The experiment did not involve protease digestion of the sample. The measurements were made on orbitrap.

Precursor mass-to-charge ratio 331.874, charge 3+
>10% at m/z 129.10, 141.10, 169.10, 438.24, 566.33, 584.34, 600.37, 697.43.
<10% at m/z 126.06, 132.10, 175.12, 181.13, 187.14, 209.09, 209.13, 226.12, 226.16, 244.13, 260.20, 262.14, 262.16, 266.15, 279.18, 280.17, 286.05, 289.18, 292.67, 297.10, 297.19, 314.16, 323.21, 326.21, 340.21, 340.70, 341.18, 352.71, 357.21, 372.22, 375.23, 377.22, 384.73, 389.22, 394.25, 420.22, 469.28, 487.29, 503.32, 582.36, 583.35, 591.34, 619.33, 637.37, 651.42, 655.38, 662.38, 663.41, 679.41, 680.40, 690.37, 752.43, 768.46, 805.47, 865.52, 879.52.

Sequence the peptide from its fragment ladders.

The precursor ion (m/z 331.874, charge 3+) has a neutral mass of 992.600 Da.

y ladder from the C-terminus, baseline water + proton = 19.018:
y1 132.10: +113.08 = L/I
y2 260.20: +128.10 = K
y3 375.23: +115.03 = D
y4 503.32: +128.09 = K
y5 600.37: +97.05 = P
y6 697.43: +97.06 = P
y7 768.46: +71.03 = A
y8 865.52: +97.06 = P
What is left from the last y ion to MH+: 128.09 = K

b ions: N-terminus first, starting mass one proton (1.007):
b2 226.16: +225.15 = a gap (could be K + P, in either order)
b3 297.19: +71.03 = A
b4 394.25: +97.06 = P

It matches KPAPPKDKL, which is 992.602 Da by calculation. Caveat: nothing in these steps tells L from I.

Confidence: 99%
Peak labels: 132.10 y1; 141.10 internal-PA-28; 169.10 internal-PA; 209.13 b2-17; 226.16 b2; 244.13 internal-KD; 260.20 y2; 266.15 internal-PAP; 279.18 b3-18; 280.17 b3-17; 289.18 y8^3; 297.19 b3; 323.21 internal-PPK; 340.21 y6-18^2; 340.70 y6-17^2; 341.18 internal-PKD; 357.21 y3-18; 372.22 internal-KDK; 375.23 y3; 377.22 b4-17; 384.73 y7^2; 394.25 b4; 438.24 internal-PPKD; 469.28 internal-PKDK; 503.32 y4; 566.33 internal-PPKDK; 582.36 y5-18; 583.35 y5-17; 600.37 y5; 679.41 y6-18; 680.40 y6-17; 697.43 y6; 768.46 y7; 865.52 y8